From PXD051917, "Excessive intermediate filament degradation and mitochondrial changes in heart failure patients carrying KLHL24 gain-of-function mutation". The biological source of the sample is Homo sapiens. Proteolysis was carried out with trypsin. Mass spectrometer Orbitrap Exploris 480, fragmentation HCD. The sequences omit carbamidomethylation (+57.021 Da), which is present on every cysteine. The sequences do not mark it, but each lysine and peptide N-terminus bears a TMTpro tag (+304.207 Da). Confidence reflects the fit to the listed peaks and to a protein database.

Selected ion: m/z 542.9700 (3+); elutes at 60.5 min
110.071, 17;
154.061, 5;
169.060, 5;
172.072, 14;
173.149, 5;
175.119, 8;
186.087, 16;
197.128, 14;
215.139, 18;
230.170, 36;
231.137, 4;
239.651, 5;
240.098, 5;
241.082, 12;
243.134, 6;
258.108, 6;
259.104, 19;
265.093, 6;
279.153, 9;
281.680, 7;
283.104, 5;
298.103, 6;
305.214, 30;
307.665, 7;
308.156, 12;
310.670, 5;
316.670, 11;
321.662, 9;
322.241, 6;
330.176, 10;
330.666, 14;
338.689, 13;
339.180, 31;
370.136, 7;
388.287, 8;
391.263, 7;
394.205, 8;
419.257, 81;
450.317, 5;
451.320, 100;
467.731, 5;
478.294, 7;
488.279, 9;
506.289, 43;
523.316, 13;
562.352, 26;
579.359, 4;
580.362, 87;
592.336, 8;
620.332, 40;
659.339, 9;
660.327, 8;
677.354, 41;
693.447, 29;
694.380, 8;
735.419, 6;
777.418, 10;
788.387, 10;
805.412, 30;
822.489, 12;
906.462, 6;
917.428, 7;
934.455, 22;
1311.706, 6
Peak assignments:
* 451.320 = y1
* 580.362 = y2
* 693.447 = y3
* 822.489 = y4
* 419.257 = b1
* 506.289 = b2
* 620.332 = b3
* 677.354 = b4
* 805.412 = b5
* 934.455 = b6
* 562.352 = y2-H2O
* 281.680 = y2-H2O^2
* 488.279 = b2-H2O
* 659.339 = b4-H2O
* 660.327 = b4-NH3
* 788.387 = b5-NH3
* 917.428 = b6-NH3
* 391.263 = a1
* 478.294 = a2
* 592.336 = a3
* 777.418 = a5
* 906.462 = a6
* 172.072 = internal NG
* 186.087 = internal GQ
* 215.139 = internal EL-CO
* 240.098 = internal QE-H2O
* 243.134 = internal EL
* 258.108 = internal QE
* 259.104 = internal SNG
* 305.214 = cleaved tag
Candidate sequences:
- NSNGQELEK (prob. 99%)
Mods: only the fixed ones
Molecular formula: C56[13C]14H117N15[15N]4O24
Monoisotopic mass: 1625.8870 Da
Precursor mass error: +0.7 ppm
Explained intensity: 69%
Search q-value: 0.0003
Protein match: E3 ubiquitin-protein ligase HUWE1 (HUWE1, Q7Z6Z7)
Location: 1694-1702
Organism: Homo sapiens
Observed mass: 1625.888 Da